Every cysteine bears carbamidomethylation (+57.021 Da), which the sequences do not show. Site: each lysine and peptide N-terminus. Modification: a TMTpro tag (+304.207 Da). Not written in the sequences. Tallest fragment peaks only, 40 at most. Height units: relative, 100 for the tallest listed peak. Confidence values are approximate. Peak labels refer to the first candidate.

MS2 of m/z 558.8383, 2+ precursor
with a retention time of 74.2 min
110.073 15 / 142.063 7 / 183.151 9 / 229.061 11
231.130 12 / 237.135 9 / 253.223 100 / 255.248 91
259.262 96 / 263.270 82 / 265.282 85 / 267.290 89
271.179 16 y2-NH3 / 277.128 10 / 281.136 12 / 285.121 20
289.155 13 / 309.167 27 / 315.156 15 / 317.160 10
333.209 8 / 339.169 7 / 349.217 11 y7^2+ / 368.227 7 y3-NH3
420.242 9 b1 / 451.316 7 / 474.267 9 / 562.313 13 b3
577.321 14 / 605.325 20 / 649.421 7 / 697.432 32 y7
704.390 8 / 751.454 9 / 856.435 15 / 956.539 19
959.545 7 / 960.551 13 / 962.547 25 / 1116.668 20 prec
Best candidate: DAALGPIR
Conf.: 0.85
Also possible: none of these (prob. 0.15)
Modified residues: only the fixed ones
Formula: C43[13C]7H86N12[15N]2O14
Bonds covered: 2 of 7
Protein: Spastin (Spast, A0A9J7JY99)
Location: 553-560
Organism: Cricetulus griseus
Observed mass: 1115.662 Da
Stretches of unproven order: L4-R8

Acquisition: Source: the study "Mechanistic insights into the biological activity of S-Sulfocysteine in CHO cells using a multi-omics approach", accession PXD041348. Taxonomy: Cricetulus griseus. Peptides were generated by digestion with trypsin. Data were collected on timsTOF Pro.